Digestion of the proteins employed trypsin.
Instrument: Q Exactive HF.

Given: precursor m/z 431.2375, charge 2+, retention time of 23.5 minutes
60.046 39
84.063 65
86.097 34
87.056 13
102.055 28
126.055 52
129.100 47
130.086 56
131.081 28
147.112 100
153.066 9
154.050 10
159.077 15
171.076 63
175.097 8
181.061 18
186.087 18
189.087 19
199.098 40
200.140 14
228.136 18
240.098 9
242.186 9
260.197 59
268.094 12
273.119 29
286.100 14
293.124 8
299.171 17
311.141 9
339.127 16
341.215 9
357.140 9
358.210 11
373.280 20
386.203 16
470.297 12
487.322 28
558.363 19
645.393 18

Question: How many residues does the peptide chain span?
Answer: 8 residues long.

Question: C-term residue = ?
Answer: K, that is, lysine.

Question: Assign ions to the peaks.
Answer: 147.112 [y1+ +K], 260.197 [y2+ +L], 373.280 [y3+ +L], 487.322 [y4+ +N], 558.363 [y5+ +A], 645.393 [y6+ +S], 130.086 [y1-NH3+], 242.186 [y2-H2O+], 470.297 [y4-NH3+], 286.100 [b3-H2O+], 357.140 [b4-H2O+], 102.055 [a1+], 189.087 [a2+], 131.081 [int(SA-CO)], 159.077 [int(SA)], 186.087 [int(AN)], 200.140 [int(NL-CO)], 228.136 [int(NL)], 273.119 [int(SAN)], 299.171 [int(ANL)], 341.215 [int(NLL)], 386.203 [int(SANL)], 60.046 [imm. S], 86.097 [imm. L/I], 87.056 [imm. N]

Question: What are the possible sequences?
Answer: ESSANLLK
Confidence: very strong

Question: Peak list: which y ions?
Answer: y1, y2, y3, y4, y5 and y6.

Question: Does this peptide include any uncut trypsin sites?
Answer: Count: 0.